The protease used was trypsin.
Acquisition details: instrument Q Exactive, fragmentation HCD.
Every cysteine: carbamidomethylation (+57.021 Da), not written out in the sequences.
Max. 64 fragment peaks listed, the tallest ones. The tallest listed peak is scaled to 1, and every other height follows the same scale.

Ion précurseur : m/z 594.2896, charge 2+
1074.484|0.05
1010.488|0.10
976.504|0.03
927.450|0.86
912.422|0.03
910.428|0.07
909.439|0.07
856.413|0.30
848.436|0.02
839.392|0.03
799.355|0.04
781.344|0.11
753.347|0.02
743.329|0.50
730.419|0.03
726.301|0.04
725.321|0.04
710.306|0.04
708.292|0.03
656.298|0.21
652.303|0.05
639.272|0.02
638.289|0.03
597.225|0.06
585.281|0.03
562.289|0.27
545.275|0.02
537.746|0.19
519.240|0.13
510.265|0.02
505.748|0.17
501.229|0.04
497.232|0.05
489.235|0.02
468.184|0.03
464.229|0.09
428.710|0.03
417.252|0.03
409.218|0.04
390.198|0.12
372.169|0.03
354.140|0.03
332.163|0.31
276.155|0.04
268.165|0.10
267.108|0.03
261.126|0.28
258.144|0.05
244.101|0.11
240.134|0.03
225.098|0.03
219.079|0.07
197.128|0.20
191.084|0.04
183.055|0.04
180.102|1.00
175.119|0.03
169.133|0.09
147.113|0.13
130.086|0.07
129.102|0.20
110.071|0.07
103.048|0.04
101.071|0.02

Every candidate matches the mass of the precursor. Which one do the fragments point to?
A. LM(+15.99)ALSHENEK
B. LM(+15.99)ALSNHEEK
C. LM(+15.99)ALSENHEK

A, peptide LM(+15.99)ALSHENEK.

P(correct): 99%
Assigned peaks:
ion	m/z
imm H	110.071
y_1-H2O	129.102
y_1-NH3	130.086
y_1	147.113
internal-M(+15.99)A-CO	191.084
b_2-CH4SO	197.128
internal-M(+15.99)A	219.079
internal-SH	225.098
y_2-H2O	258.144
b_2	261.126
internal-HE	267.108
b_3-CH4SO	268.165
y_2	276.155
b_3	332.163
internal-SHE	354.140
y_6²⁺	372.169
y_3	390.198
internal-ALSH	409.218
y_7²⁺	428.710
y_8²⁺	464.229
internal-SHEN	468.184
y_4-H2O	501.229
y_9-CH4SO²⁺	505.748
y_4	519.240
y_9²⁺	537.746
precursor-CH4SO²⁺	562.289
precursor-H2O²⁺	585.281
y_5-H2O	638.289
y_5-NH3	639.272
y_5	656.298
y_6-H2O	725.321
y_6-NH3	726.301
y_6	743.329
y_7-NH3	839.392
y_7	856.413
y_8-H2O	909.439
y_8-NH3	910.428
b_8	912.422
y_8	927.450
y_9-CH4SO	1010.488
y_9	1074.484